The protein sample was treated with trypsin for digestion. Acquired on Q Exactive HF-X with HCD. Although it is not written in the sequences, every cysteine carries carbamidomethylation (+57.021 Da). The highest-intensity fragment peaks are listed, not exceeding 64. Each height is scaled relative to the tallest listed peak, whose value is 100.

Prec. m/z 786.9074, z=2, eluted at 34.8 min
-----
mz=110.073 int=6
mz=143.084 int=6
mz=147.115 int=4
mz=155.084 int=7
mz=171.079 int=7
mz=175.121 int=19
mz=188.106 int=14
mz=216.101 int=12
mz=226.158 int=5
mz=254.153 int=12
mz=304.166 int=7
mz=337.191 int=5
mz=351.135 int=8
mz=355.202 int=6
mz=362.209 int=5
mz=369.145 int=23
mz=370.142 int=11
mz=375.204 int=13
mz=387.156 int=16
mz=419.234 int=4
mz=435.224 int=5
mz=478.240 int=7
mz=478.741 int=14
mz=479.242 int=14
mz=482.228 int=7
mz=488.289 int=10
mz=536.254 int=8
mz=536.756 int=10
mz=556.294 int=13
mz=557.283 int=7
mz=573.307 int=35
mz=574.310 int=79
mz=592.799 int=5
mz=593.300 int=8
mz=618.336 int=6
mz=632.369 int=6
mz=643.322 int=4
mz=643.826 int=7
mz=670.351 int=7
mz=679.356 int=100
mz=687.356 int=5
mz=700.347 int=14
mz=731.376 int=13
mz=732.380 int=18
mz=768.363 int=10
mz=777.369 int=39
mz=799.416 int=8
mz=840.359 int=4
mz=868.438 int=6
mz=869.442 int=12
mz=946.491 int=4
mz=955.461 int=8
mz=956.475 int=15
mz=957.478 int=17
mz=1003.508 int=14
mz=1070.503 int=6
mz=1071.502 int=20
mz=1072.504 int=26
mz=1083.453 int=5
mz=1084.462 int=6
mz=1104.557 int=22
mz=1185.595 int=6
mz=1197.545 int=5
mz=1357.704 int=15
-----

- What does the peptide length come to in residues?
  It contains 17 residues.

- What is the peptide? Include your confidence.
  NTPGVTGFVGSHGAGSK
Certainty: 0.99

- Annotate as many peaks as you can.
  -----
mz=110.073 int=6 imm. H
mz=143.084 int=6 ?
mz=147.115 int=4 y1
mz=155.084 int=7 ?
mz=171.079 int=7 ?
mz=175.121 int=19 ?
mz=188.106 int=14 a2
mz=216.101 int=12 b2
mz=226.158 int=5 ?
mz=254.153 int=12 internal PGV
mz=304.166 int=7 ?
mz=337.191 int=5 ?
mz=351.135 int=8 ?
mz=355.202 int=6 internal TPGV
mz=362.209 int=5 y4
mz=369.145 int=23 ?
mz=370.142 int=11 ?
mz=375.204 int=13 ?
mz=387.156 int=16 ?
mz=419.234 int=4 y5
mz=435.224 int=5 ?
mz=478.240 int=7 ?
mz=478.741 int=14 ?
mz=479.242 int=14 ?
mz=482.228 int=7 ?
mz=488.289 int=10 ?
mz=536.254 int=8 ?
mz=536.756 int=10 ?
mz=556.294 int=13 y6
mz=557.283 int=7 ?
mz=573.307 int=35 ?
mz=574.310 int=79 ?
mz=592.799 int=5 ?
mz=593.300 int=8 ?
mz=618.336 int=6 ?
mz=632.369 int=6 ?
mz=643.322 int=4 y7
mz=643.826 int=7 ?
mz=670.351 int=7 y15-H2O 2+
mz=679.356 int=100 y15 2+
mz=687.356 int=5 ?
mz=700.347 int=14 y8
mz=731.376 int=13 ?
mz=732.380 int=18 ?
mz=768.363 int=10 ?
mz=777.369 int=39 ?
mz=799.416 int=8 y9
mz=840.359 int=4 ?
mz=868.438 int=6 ?
mz=869.442 int=12 ?
mz=946.491 int=4 y10
mz=955.461 int=8 ?
mz=956.475 int=15 ?
mz=957.478 int=17 ?
mz=1003.508 int=14 y11
mz=1070.503 int=6 ?
mz=1071.502 int=20 ?
mz=1072.504 int=26 ?
mz=1083.453 int=5 ?
mz=1084.462 int=6 ?
mz=1104.557 int=22 y12
mz=1185.595 int=6 ?
mz=1197.545 int=5 ?
mz=1357.704 int=15 y15
-----

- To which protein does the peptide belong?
  Transcription termination/antitermination protein NusG (nusG, A0AAW8RAJ9, Carnobacterium divergens), residues 86 to 102 (other genes whose proteins hold it: 1).

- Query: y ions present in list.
  y1, y4, y5, y6, y7, y8, y9, y10, y11, y12 and y15.